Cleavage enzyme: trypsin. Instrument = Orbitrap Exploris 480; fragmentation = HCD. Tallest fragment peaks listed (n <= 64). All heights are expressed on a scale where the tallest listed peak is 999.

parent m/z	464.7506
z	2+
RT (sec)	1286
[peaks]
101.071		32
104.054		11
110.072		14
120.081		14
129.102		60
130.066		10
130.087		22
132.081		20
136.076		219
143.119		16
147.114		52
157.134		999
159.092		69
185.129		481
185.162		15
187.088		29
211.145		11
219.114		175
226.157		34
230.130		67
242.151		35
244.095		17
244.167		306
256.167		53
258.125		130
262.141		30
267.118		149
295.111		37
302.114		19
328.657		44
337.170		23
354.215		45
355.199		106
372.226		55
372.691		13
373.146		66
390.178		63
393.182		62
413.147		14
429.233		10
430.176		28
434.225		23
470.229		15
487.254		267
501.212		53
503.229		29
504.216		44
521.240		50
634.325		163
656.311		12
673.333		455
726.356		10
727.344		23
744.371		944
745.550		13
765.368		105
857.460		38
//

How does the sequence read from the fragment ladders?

For precursor m/z 464.7506 and charge 2+: neutral mass 927.487 Da.

The y-ion series, read from the C-terminus, with a start of 19.018 (water plus a proton):
y1 147.114: +128.096 = K
y2 244.167: +97.053 = P
y3 372.226: +128.059 = Q
y4 487.254: +115.028 = D
y5 673.333: +186.079 = W
y6 744.371: +71.038 = A
y7 857.460: +113.089 = L/I
Interval from the last y ion to the full peptide (MH+): 71.03 = A

Series: b; read from: N-terminus; start: a proton (1.007):
b2 185.129: +184.122 = perhaps A + L/I (order unknown)
b3 256.167: +71.038 = A

The matching sequence is ALAWDQPK, which has a calculated mass of 927.481 Da. The steps do not tell L from I, so the letters chosen there are not shown by the ladders.

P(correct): 0.99
Ions assigned: 157.134 a2; 744.371 y6; 185.129 b2; 673.333 y5; 244.167 y2; 487.254 y4; 258.125 AW internal; 355.199 y3-NH3; 159.092 immonium W; 230.130 AW-CO internal; 129.102 y1-H2O; 372.226 y3; 501.212 AWDQ internal; 256.167 b3; 147.114 y1; 354.215 y3-H2O; 328.657 y5-NH3++; 857.460 y7; 226.157 y2-H2O; 101.071 immonium Q; 430.176 WDQ internal; 727.344 y6-NH3; 337.170 y5++; 130.087 y1-NH3; 302.114 WD internal; 244.095 DQ internal; 470.229 y4-NH3; 372.691 y6++; 656.311 y5-NH3; 429.233 y7++; 726.356 y6-H2O
Probable second peptide in the scan: YMIQMDK (2+, m/z 464.72): 262.141 y2; 295.111 b2; 393.182 y3; 521.240 y4; 634.325 y5; 765.368 y6